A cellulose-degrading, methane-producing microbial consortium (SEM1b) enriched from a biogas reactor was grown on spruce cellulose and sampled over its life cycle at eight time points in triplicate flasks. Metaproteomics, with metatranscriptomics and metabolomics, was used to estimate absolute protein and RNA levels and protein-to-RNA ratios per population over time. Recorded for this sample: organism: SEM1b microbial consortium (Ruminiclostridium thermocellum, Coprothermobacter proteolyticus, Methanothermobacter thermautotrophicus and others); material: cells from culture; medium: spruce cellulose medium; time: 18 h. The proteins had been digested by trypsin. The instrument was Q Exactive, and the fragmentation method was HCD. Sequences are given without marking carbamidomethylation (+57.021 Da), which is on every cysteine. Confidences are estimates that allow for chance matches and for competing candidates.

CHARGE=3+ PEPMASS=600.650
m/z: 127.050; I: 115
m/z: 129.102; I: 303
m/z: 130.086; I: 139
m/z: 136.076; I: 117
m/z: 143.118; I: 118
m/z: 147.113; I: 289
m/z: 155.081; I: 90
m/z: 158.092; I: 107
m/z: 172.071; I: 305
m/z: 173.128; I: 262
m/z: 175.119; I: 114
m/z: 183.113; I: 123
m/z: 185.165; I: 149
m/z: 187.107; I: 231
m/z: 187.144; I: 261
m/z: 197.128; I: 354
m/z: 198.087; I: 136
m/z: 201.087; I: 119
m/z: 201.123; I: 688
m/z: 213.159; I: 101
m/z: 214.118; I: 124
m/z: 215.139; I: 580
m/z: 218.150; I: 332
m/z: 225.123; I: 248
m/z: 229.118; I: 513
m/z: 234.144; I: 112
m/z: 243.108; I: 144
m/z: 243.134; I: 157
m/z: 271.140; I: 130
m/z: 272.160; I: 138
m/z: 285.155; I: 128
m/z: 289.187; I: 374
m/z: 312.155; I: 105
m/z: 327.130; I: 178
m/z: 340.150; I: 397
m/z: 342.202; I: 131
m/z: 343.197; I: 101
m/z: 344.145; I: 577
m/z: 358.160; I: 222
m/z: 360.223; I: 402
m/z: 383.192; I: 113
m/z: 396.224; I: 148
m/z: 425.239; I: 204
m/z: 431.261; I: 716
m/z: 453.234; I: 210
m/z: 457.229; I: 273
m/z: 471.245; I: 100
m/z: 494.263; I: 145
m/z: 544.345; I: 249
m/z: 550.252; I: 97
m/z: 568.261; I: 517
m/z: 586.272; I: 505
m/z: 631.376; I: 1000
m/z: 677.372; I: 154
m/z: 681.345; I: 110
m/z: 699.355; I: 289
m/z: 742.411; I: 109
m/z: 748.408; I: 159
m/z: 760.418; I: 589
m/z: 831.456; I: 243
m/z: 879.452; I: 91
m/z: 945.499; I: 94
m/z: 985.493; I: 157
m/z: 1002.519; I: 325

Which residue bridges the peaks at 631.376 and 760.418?
The gap amounts to 129.042; the matching residue is glutamate (E) at residue mass 129.043.

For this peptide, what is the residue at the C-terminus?
Lysine, i.e. K.

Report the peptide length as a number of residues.
A total of 18 residues.

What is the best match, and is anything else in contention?
ELDLDIVGNAESIAAAAK
Assignment confidence: 99%
Alternatives: none

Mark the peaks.
m/z 129.102: y1-H2O
m/z 130.086: y1-NH3
m/z 147.113: y1
m/z 172.071: int GN
m/z 185.165: int IV-CO
m/z 201.087: int AE
m/z 201.123: y2-NH3
m/z 213.159: int IV
m/z 214.118: int AAA
m/z 215.139: a2
m/z 218.150: y2
m/z 225.123: b2-H2O
m/z 229.118: int LD
m/z 243.108: int GNA
m/z 243.134: b2
m/z 271.140: int VGN
m/z 272.160: y3-NH3
m/z 285.155: int AAAA
m/z 289.187: y3
m/z 340.150: b3-H2O
m/z 342.202: int LDL
m/z 343.197: y4-NH3
m/z 344.145: int DLD
m/z 358.160: b3
m/z 360.223: y4
m/z 431.261: y5
m/z 453.234: b4-H2O
m/z 457.229: int LDLD
m/z 471.245: b4
m/z 544.345: y6
m/z 568.261: b5-H2O
m/z 586.272: b5
m/z 631.376: y7
m/z 681.345: b6-H2O
m/z 699.355: b6
m/z 742.411: y8-H2O
m/z 760.418: y8
m/z 831.456: y9
m/z 945.499: y10
m/z 985.493: y11-NH3
m/z 1002.519: y11

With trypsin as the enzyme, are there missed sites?
No missed sites.

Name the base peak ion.
Ion: y7. m/z: 631.376. Corresponds to the last 7 residues (SIAAAAK), charge 1+.